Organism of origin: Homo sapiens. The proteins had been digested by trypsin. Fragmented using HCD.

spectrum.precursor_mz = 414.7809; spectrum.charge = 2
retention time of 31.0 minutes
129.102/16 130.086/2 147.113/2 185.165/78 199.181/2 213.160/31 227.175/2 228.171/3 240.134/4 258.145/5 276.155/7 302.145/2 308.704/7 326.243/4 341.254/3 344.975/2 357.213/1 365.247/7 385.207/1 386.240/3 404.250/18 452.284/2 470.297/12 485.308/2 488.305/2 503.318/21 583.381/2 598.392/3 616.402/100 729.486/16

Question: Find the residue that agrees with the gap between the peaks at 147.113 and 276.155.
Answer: Peak-to-peak difference 129.042; matches glutamate (E), residue mass 129.043.

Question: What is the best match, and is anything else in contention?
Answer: VILVKEK (confidence 99%)

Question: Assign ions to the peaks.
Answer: 129.102 y1-H2O | 130.086 y1-NH3 | 147.113 y1 | 185.165 a2 | 199.181 int. IL-CO | 213.160 b2 | 227.175 int. IL | 228.171 int. VK | 258.145 y2-H2O | 276.155 y2 | 308.704 y5++ | 326.243 b3 | 341.254 int. LVK | 357.213 int. VKE | 365.247 y6++ | 386.240 y3-H2O | 404.250 y3 | 470.297 int. LVKE | 485.308 y4-H2O | 503.318 y4 | 598.392 y5-H2O | 616.402 y5 | 729.486 y6